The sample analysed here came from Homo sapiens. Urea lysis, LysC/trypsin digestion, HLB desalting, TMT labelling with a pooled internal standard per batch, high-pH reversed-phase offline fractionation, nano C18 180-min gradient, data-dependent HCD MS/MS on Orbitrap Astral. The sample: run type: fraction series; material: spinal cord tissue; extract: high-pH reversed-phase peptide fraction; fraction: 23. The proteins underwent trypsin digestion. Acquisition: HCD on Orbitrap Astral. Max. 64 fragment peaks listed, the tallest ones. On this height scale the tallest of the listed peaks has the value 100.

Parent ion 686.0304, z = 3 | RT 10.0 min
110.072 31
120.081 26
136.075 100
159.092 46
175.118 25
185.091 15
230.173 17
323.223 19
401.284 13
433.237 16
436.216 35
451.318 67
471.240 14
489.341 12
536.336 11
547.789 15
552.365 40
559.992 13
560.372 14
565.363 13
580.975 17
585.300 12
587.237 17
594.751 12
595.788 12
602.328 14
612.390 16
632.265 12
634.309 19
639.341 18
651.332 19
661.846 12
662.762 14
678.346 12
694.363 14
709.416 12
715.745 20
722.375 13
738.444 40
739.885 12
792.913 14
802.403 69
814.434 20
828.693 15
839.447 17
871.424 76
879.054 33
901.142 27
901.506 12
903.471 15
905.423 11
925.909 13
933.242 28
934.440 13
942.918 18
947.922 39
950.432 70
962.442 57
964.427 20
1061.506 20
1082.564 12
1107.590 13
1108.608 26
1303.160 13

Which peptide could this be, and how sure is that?
- (+304.21)-GNYYC(+57.02)VVSAWTK(+304.21) (high, 99%)

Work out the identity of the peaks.
136.075 (Y immonium); 802.403 (b4); 451.318 (y1); 962.442 (b5); 159.092 (W immonium); 552.365 (y2); 738.444 (y3); 1061.506 (b6); 639.341 (b3); 934.440 (a5)

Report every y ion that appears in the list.
y1, y2 and y3.